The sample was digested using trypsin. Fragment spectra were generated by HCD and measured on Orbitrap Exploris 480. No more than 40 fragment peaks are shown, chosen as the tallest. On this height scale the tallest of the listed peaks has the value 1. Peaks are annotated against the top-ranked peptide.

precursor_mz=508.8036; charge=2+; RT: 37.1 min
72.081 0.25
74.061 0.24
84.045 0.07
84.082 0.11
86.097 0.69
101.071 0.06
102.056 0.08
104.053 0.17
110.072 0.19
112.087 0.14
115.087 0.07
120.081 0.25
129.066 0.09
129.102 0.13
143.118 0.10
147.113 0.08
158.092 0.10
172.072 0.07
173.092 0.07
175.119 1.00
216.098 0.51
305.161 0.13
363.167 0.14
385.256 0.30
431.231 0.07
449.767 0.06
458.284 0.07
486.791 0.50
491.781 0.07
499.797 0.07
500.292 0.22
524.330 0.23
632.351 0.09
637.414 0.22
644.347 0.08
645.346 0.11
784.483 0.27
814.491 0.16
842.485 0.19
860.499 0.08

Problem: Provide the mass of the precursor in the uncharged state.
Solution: Mass (neutral) 1015.593 Da, computed as (m/z − 1.00728) × 2.

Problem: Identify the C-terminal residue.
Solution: Arginine, symbol R.

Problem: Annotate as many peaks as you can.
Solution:
* 175.119 = y1+ +R
* 385.256 = y3+ +PI
* 458.284 = y7++
* 216.098 = b2+ +TN
* 363.167 = b3+ +F
* 632.351 = b5+ +LR
* 842.485 = b7+ +PI
* 158.092 = y1-NH3+
* 524.330 = y4-NH3+
* 637.414 = y5-NH3+
* 784.483 = y6-NH3+
* 449.767 = y7-NH3++
* 74.061 = a1+
* 814.491 = a7+
* 499.797 = parent-H2O++
* 500.292 = parent-NH3++
* 86.097 = immonium L/I
* 112.087 = immonium R-NH3
* 120.081 = immonium F

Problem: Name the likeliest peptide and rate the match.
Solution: TNFLRPIR
How sure: 0.98

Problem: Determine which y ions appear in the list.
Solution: y1, y3 and y7.

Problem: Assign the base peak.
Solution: The ion at m/z 175.119 is y1+, corresponding to the last residue (R), charge 1+.

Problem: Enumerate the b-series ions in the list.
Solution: b2, b3, b5 and b7.